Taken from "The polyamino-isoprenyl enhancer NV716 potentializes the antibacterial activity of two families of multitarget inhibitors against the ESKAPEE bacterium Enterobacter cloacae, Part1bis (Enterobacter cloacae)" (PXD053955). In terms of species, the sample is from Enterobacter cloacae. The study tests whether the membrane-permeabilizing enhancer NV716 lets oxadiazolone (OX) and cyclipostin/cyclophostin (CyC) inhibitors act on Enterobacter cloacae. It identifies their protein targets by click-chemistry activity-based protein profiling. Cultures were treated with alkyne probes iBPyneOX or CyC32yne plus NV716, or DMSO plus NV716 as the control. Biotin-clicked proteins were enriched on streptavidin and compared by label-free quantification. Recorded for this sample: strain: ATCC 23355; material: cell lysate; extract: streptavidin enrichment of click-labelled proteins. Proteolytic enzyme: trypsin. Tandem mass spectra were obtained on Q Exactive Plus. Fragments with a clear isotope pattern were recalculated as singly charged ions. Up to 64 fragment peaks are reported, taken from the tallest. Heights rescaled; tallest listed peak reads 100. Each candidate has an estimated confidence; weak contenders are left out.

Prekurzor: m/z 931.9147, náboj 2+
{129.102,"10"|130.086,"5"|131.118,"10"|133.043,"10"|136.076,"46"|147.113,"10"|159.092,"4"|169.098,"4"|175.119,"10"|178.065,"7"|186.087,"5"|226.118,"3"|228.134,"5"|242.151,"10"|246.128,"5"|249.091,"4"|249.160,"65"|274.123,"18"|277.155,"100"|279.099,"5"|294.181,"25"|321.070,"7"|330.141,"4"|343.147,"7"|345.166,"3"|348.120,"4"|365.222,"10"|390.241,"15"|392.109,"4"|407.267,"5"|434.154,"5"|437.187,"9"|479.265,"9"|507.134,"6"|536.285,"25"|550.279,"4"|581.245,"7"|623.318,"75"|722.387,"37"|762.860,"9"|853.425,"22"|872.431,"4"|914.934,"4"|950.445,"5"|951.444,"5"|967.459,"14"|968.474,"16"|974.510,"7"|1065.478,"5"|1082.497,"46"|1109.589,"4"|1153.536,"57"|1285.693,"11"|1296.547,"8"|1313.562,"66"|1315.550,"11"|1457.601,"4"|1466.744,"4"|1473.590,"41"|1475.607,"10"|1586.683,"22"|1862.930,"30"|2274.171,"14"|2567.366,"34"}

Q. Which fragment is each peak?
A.
| m/z | ion |
|---|---|
| 277.16 | b2 |
| 623.32 | y6 |
| 1313.56 | y12 |
| 249.16 | a2 |
| 1153.54 | y11 |
| 136.08 | immonium Y |
| 1082.50 | y10 |
| 1473.59 | y13 |
| 722.39 | y7 |
| 536.29 | y5 |
| 294.18 | y2 |
| 853.43 | y8 |
| 1586.68 | y14 |
| 274.12 | LC[Carbamidomethyl] internal |
| 390.24 | b3 |
| 147.11 | y1 |
| 133.04 | immonium C(cam) |
| 129.10 | y1-18 |
| 365.22 | y3 |
| 437.19 | YLC[Carbamidomethyl] internal |
| 479.27 | y4 |
| 1296.55 | y12-17 |
| 321.07 | C[Carbamidomethyl]C[Carbamidomethyl] internal |
| 507.13 | C[Carbamidomethyl]C[Carbamidomethyl]AD internal |
| 246.13 | LC[Carbamidomethyl]-28 internal |
| 130.09 | y1-17 |
| 1065.48 | y10-17 |
| 434.15 | LC[Carbamidomethyl]C[Carbamidomethyl] internal |
| 951.44 | y9-17+i |
| 186.09 | NA internal |
| 950.45 | y9-17 |
| 392.11 | C[Carbamidomethyl]C[Carbamidomethyl]A internal |
| 330.14 | SGNA internal |
| 345.17 | NMV internal |

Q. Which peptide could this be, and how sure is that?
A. {"LYLC[Carbamidomethyl]C[Carbamidomethyl]ADNMVSGNAFK": "confident"}

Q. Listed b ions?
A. b2 and b3.